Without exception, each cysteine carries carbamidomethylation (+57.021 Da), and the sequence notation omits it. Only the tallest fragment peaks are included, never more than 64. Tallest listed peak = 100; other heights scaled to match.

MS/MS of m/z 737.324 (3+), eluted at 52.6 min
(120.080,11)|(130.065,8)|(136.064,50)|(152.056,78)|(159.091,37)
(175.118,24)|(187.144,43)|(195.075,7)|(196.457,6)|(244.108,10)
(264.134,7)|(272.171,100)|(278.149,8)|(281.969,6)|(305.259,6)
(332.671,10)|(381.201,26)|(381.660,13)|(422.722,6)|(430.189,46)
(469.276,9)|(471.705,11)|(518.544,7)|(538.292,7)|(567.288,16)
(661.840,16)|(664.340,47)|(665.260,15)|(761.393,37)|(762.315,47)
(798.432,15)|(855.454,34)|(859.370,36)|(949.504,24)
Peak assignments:
175.118: y1
272.171: y2
665.260: y5
762.315: y6
381.660: y6++
859.370: y7
430.189: y7++
469.276: b5
798.432: b8
855.454: b9
567.288: y5-H3PO4
664.340: y6-H3PO4
332.671: y6-H3PO4++
761.393: y7-H3PO4
381.201: y7-H3PO4++
471.705: y8-H3PO4++
538.292: b6-H2O
244.108: GW internal
159.091: immonium W
Rank 1: KGSPVSEIGWET(ph)PPPES(ph)PR
Probability correct: 99%
Modifications: phosphorylation on T12 and phosphorylation on S17
Elemental formula: C91H142N24O36P2
Calculated mass: 2208.9494 Da
Bonds covered: 8 of 18
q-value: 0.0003
Protein: Beta-1-syntrophin (SNTB1, Q13884)
Order taken from the database: K1-V5, S6-I8, W10-T12, P15-S17

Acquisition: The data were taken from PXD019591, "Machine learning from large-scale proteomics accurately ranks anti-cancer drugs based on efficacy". The origin of the sample is Homo sapiens. Sample conditions: material: cancer cell line. Protease: trypsin. What were the spectra measured on? Q Exactive Plus.